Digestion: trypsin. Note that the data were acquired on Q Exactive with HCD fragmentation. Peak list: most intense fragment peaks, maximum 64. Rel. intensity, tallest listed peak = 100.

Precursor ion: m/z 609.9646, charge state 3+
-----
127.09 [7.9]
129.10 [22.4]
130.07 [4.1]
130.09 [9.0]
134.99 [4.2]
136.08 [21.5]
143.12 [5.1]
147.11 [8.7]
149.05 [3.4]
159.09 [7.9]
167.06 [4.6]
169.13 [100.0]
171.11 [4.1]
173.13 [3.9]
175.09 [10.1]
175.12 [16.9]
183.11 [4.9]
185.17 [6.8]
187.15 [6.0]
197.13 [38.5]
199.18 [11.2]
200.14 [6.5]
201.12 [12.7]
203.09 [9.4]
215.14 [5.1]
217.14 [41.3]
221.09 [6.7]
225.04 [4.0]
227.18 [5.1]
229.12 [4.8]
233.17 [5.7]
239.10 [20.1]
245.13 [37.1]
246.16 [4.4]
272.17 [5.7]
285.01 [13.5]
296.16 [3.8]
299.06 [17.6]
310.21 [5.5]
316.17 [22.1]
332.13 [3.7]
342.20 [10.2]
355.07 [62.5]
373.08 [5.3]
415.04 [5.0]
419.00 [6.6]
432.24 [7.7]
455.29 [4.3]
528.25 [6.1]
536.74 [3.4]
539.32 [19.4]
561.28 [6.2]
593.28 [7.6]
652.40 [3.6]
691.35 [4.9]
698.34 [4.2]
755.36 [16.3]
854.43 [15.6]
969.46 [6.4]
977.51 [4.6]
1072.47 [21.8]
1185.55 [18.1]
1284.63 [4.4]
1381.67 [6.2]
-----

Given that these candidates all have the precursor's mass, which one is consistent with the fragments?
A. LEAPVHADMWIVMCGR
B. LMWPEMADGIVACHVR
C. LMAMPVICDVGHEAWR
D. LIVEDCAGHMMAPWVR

Option C, LMAMPVICDVGHEAWR. Count of matched b and y ions: 1 for A, 2 for B, 16 for C and 3 for D.

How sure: 99%
Fragment assignments:
  175.12 y1
  432.24 y3
  561.28 y4
  698.34 y5
  755.36 y6
  854.43 y7
  969.46 y8
  1072.47 y9
  536.74 y9++
  1185.55 y10
  593.28 y10++
  1284.63 y11
  1381.67 y12
  691.35 y12++
  245.13 b2
  316.17 b3
  217.14 a2
  310.21 int(PVI)
  332.13 int(ICD)
  528.25 int(PVICD)
  159.09 imm W